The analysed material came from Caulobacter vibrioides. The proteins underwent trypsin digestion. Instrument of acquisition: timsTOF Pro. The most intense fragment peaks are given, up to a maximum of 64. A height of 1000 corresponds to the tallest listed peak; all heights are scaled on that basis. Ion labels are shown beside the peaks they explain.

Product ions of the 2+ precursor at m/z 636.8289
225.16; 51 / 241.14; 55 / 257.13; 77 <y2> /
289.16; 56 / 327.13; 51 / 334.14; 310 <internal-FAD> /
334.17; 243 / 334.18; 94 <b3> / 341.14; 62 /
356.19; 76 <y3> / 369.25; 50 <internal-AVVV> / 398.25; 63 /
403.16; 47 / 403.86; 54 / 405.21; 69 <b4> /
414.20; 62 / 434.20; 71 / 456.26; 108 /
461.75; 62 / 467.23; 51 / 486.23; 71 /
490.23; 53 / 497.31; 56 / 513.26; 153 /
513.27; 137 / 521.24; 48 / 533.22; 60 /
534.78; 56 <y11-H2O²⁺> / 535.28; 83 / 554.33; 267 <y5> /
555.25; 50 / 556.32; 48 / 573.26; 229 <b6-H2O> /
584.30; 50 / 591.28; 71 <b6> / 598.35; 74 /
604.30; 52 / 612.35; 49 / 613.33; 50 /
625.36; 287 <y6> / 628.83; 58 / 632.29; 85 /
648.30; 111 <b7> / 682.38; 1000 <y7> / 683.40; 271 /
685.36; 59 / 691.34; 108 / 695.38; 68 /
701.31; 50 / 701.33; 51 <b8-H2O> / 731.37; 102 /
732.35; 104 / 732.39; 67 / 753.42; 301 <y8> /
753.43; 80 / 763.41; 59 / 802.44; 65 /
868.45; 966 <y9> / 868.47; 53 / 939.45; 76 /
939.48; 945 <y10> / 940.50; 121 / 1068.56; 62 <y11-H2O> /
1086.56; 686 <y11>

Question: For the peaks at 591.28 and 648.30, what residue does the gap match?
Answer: gap=57.02; residue=glycine (G); residue mass=57.02

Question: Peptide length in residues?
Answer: Residue count: 13.

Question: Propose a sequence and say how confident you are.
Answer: SVFADAGAVVVTH (very strong)